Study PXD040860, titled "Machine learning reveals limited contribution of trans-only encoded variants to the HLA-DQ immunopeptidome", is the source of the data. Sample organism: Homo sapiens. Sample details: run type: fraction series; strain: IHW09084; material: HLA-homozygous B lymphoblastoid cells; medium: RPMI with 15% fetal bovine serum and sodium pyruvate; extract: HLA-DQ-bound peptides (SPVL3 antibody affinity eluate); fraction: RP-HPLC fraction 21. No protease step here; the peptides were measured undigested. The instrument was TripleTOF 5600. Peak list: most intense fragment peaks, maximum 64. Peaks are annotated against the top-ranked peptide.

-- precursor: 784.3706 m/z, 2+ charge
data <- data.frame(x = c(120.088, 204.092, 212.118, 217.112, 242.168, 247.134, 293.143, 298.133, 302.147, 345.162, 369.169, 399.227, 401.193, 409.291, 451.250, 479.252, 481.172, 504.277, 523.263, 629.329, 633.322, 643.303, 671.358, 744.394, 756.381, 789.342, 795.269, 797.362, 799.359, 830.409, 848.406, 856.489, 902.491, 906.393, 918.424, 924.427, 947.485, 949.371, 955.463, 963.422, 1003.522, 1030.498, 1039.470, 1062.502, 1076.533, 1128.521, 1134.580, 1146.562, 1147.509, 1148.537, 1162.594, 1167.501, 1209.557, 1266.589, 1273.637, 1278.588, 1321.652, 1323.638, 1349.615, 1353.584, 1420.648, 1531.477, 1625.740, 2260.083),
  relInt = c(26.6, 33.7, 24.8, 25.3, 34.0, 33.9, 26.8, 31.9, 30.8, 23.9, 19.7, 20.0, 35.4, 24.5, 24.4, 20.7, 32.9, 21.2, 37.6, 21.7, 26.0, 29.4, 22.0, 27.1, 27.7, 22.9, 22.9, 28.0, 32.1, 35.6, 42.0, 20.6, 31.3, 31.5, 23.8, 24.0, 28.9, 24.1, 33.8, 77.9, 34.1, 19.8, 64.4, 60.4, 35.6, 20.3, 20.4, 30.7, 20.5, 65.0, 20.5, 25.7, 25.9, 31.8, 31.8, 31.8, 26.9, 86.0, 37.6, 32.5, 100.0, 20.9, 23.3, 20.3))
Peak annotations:
504.277  y4+
848.406  y7+
963.422  y8+
1062.502  y9+
1209.557  y10+
1266.589  y11+
1323.638  y12+
1420.648  y13+
302.147  b3+
830.409  y7-H2O+
Match: FPGGFVDTQDRSLE
Est. probability: 99%
Competing matches: none close
Cleavages seen: 8 of 13; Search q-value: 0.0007